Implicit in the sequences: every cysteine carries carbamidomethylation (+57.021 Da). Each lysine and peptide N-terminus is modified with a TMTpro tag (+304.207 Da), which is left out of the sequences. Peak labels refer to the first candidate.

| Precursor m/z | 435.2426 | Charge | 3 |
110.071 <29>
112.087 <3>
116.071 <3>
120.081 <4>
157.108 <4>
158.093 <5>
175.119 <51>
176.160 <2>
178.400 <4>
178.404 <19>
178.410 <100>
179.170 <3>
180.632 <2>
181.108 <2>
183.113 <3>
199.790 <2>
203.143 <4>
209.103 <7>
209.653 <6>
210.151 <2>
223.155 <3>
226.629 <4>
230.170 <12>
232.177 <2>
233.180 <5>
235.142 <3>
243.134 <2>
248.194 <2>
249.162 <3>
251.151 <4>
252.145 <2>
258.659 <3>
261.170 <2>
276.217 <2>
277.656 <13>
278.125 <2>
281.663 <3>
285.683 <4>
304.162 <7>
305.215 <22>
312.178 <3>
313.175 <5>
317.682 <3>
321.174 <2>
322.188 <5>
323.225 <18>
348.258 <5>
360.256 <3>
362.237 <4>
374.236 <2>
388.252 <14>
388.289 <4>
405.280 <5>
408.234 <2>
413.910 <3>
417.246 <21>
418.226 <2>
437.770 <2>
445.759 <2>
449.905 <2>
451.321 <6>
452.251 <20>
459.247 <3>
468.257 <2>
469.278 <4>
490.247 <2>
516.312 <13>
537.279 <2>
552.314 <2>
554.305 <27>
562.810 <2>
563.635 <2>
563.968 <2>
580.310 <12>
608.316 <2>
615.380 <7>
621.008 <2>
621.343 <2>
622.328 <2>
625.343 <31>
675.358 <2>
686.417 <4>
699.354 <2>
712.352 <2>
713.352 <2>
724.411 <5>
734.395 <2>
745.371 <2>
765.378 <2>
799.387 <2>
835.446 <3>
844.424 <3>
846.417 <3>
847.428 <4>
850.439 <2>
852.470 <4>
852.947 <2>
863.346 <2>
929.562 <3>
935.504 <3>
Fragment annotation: y(1)+ +R at 175.119 | y(2)+ +E at 304.162 | y(3)+ +L at 417.246 | y(4)+ +H at 554.305 | y(4)++ at 277.656 | y(5)+ +A at 625.343 | y(5)++ at 313.175 | y(6)+ +V at 724.411 | y(7)+ +Q at 852.470 | b(1)+ +M(ox) at 452.251 | b(2)+ +Q at 580.310 | y(1)-H2O+ at 157.108 | y(1)-NH3+ at 158.093 | y(4)-NH3+ at 537.279 | y(5)-NH3+ at 608.316 | y(7)-NH3+ at 835.446 | y(7)-NH3++ at 418.226 | b(2)-CH4SO+ at 516.312 | b(3)-CH4SO+ at 615.380 | b(4)-CH4SO+ at 686.417 | a(2)+ at 552.314 | p-CH4SO+++ at 413.910 | AHL internal at 322.188 | H immonium at 110.071 | R-NH3 immonium at 112.087 | whole tag at 305.215
First choice: M(ox)QVAHLER
Match confidence: very strong
Formula: C49[13C]7H95N15[15N]2O16S
Calculated mass: 1302.7039 Da
Error: +1.6 ppm
Share of listed intensity explained: 46%
Backbone bonds with an ion: 7 of 7
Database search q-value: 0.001
Taxon: Homo sapiens
Peptide ends: one end was not made by the enzyme
Order not fixed by the main ion series: none

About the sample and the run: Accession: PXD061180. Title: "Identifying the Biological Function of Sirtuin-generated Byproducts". The analysed material came from Homo sapiens. Sample details: strain: HCT116; material: cell lysate; extract: soluble fraction after 48-58 °C heat gradient; multiplexed treatments: water control, O-acetyl-ADP-ribose, ADP-ribose, nicotinamide, NAD, AMP (1 mM each). Cleaved with trypsin. The instrument was Orbitrap Fusion Lumos, and the fragmentation method was HCD.